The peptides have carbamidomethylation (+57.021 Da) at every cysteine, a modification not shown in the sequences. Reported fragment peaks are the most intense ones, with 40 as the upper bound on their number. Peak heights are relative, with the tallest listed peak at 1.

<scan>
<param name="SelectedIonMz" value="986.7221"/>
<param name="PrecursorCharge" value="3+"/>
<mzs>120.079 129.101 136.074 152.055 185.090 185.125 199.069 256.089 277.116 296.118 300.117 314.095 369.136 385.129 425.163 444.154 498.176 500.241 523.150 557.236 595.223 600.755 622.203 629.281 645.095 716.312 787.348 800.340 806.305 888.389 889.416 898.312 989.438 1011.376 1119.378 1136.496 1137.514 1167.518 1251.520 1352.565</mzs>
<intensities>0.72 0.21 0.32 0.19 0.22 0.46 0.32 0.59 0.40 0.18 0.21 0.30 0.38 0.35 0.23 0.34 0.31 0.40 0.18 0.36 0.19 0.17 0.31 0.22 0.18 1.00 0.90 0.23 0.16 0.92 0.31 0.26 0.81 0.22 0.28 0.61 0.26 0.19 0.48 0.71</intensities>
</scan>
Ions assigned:
y(1) 185.125
y(3) 500.241
y(4) 629.281
y(5) 716.312
y(6) 787.348
y(7) 888.389
y(8) 989.438
y(9) 1136.496
y(10) 1251.520
y(11) 1352.565
b(2) 185.090
b(3) 300.117
b(4)-H3PO4 369.136
b(5)-H3PO4 498.176
b(6)-H3PO4 595.223
b(10)-H3PO4 1119.378
internal FE 277.116
internal PES[Phospho]EV 622.203
imm(F) 120.079
y(9) 13C 1137.514
Proposed peptide: [Acetyl]-AADS[Phospho]EPES[Phospho]EVFEITDFTTASEWER[Label:13C(6)15N(4)] [high]
Calculated mass: 2957.1445 Da
Precursor mass error: +0.0 ppm
Matched intensity: 65%
Backbone bonds with an ion: 12 of 23
Source protein: Rab3 GTPase-activating protein catalytic subunit (RAB3GAP1, Q15042)
Species: Homo sapiens
Observed mass: 2957.144 Da

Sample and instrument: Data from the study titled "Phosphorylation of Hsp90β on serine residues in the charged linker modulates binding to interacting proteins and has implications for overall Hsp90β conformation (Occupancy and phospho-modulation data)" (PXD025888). In terms of species, the sample is from Homo sapiens. Acquisition was done on Orbitrap Fusion.